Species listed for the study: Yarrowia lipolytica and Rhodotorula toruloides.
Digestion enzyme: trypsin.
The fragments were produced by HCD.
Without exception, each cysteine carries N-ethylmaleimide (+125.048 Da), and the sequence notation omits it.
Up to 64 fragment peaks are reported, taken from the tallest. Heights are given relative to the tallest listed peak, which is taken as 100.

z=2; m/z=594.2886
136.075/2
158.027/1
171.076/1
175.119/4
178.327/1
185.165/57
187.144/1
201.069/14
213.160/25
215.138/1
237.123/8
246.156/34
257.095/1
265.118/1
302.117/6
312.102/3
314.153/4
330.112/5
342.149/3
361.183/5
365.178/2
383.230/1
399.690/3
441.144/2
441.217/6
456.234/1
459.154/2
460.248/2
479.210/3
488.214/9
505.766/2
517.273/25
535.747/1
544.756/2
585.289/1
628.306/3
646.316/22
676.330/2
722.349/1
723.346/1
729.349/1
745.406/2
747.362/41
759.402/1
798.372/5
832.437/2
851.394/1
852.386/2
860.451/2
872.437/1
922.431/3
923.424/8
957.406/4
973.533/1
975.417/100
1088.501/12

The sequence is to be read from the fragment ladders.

Neutral mass 1186.563 Da (precursor m/z 594.2886, 2+).

y ladder from the C-terminus, baseline water + proton = 19.018:
y1 175.119: +156.101 = R
y2 246.156: +71.037 = A
y3 361.183: +115.027 = D
y4 460.248: +99.065 = V
y5 517.273: +57.025 = G
y6 646.316: +129.043 = E
y7 747.362: +101.046 = T
y8 975.417: +228.055 = C(+125.05)
y9 1088.501: +113.084 = L/I
Subtract the last y ion from the whole peptide (MH+): 99.07 = V

b series, read from the N-terminus, beginning at a proton (1.007):
b2 213.160: +212.153 = possibly L/I + V
b3 441.217: +228.057 = C(+125.05)

Matched to VLCTEGVDAR, 1186.565 Da calc. The ladders do not distinguish L from I.

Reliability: very high, 99%
Annotated peaks: 975.417 -> y8, 185.165 -> a2, 747.362 -> y7, 246.156 -> y2, 517.273 -> y5, 213.160 -> b2, 646.316 -> y6, 1088.501 -> y9, 488.214 -> y8++, 441.217 -> b3, 302.117 -> int CT-CO, 361.183 -> y3, 330.112 -> int CT, 957.406 -> y8-H2O, 175.119 -> y1, 314.153 -> int LC-CO, 479.210 -> y8-H2O++, 342.149 -> int LC, 628.306 -> y6-H2O, 312.102 -> int CT-H2O, 441.144 -> int CTE-H2O, 365.178 -> y7-H2O++, 459.154 -> int CTE, 544.756 -> y9++, 460.248 -> y4, 535.747 -> y9-H2O++, 729.349 -> y7-H2O, 585.289 -> parent-H2O++